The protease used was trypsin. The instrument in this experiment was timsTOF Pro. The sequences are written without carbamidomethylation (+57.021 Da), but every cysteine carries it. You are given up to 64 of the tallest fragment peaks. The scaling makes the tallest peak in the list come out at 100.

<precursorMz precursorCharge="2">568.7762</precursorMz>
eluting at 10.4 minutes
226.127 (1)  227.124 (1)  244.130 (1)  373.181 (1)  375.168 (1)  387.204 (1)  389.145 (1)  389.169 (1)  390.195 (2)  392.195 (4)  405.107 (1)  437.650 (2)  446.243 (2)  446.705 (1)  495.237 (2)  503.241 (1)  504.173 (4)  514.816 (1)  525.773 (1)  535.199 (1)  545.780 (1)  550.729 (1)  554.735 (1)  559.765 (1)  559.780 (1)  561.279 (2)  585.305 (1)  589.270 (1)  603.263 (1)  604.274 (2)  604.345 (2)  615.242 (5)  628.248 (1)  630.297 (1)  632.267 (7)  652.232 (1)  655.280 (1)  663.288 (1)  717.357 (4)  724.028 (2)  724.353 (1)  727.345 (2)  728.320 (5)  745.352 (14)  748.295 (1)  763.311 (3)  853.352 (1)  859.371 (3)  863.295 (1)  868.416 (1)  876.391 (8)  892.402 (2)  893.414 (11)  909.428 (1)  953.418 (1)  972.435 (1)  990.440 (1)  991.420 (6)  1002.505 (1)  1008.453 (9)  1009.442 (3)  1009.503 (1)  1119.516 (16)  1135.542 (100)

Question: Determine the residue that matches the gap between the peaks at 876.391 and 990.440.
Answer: The spacing of 114.049 matches asparagine (N), whose residue mass is 114.043.

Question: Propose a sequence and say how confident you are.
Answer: KDCEVLMNK 99%

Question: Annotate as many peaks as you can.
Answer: 392.195 = y3; 604.345 = y5; 893.414 = y7; 1008.453 = y8; 244.130 = b2; 632.267 = b5; 745.352 = b6; 373.181 = b6^2; 876.391 = b7; 990.440 = b8; 375.168 = y3-NH3; 991.420 = y8-NH3; 615.242 = b5-NH3; 727.345 = b6-H2O; 728.320 = b6-NH3; 859.371 = b7-NH3; 972.435 = b8-H2O; 604.274 = a5; 717.357 = a6; 559.765 = parent-H2O^2; 389.145 = int CEV; 405.107 = int DCE; 504.173 = int DCEV

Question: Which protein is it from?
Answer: FZ domain-containing protein (LOC110486889, A0A8K9Y4P8, Oncorhynchus mykiss), residues 219 to 227; the same sequence is also encoded elsewhere (other genes: 1).